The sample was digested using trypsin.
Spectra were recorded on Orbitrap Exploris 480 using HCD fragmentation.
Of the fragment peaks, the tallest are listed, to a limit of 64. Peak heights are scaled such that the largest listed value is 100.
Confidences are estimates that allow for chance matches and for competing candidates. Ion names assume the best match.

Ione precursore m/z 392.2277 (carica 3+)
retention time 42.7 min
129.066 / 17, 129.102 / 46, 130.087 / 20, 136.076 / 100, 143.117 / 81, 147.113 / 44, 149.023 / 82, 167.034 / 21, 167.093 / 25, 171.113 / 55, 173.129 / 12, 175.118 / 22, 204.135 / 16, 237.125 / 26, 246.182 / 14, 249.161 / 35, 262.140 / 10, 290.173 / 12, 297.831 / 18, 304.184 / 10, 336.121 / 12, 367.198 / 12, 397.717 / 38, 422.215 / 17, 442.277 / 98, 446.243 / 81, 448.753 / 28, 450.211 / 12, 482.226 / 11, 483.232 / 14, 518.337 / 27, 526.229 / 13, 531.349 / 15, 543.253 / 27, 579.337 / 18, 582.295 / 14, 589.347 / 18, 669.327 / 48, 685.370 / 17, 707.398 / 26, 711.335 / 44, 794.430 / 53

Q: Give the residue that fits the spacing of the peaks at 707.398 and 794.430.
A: It works out to 87.032, which fits serine (S) (residue mass 87.032).

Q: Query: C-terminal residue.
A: R, that is, arginine.

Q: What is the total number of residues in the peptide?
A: Residues: 12.

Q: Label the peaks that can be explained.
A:
175.118 → y(1) +R
442.277 → y(4) +PVA
579.337 → y(5) +H
290.173 → y(5) 2+
707.398 → y(7) +GA
794.430 → y(8) +S
397.717 → y(8) 2+
446.243 → y(9) 2+ +P
297.831 → y(9) 3+
171.113 → b(2) +AV
367.198 → b(8) 2+
143.117 → a(2)
450.211 → int(PSGAH)

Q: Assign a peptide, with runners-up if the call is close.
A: AVIPSGAHPVAR
Conf.: confident, 99%
Runners-up: none found